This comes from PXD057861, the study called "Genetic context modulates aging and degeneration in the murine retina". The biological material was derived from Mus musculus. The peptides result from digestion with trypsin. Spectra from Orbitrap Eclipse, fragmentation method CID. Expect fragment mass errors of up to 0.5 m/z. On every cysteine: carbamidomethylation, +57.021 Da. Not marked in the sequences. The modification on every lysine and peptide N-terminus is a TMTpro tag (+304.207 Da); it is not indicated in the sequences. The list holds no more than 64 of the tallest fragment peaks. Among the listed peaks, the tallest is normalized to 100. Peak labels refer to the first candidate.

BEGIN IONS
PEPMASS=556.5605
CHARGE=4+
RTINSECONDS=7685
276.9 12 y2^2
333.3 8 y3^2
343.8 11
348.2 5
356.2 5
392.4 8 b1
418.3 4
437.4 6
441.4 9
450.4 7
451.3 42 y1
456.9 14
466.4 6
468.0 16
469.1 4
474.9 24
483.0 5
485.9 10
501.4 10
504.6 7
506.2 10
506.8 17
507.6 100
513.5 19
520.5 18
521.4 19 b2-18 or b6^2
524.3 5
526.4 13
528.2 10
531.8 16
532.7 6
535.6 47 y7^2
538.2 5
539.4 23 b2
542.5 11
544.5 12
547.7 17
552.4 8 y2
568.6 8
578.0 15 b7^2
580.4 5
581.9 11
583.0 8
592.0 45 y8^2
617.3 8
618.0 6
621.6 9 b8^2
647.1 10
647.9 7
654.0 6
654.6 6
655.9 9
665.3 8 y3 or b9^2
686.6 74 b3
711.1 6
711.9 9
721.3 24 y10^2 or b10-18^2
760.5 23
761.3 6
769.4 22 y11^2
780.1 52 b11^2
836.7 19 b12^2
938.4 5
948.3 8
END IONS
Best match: SFFPEEISSMVLTK (confidence 80%) / AFYPEEISSMVLTK (confidence 20%)
More than one peptide fits the precursor and some of the fragments.
Neutral mass: 2222.213 Da